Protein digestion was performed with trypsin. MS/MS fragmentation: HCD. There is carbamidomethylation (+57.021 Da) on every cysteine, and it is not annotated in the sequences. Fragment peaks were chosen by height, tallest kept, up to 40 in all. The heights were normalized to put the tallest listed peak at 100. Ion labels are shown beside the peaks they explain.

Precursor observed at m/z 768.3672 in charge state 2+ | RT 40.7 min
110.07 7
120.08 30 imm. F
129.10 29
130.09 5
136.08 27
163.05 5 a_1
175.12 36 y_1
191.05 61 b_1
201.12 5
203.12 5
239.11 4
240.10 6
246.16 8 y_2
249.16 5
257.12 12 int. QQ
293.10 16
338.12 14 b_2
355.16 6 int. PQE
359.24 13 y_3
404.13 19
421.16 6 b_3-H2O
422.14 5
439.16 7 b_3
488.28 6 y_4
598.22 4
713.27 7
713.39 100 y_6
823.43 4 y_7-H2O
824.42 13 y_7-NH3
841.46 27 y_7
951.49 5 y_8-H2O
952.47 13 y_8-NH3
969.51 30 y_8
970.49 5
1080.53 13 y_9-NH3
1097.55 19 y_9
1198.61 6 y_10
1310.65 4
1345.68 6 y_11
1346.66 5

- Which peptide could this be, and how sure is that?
    (+43.01)-M(+15.99)FTQQQPQELAR	very high

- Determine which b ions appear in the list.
  b1, b2 and b3.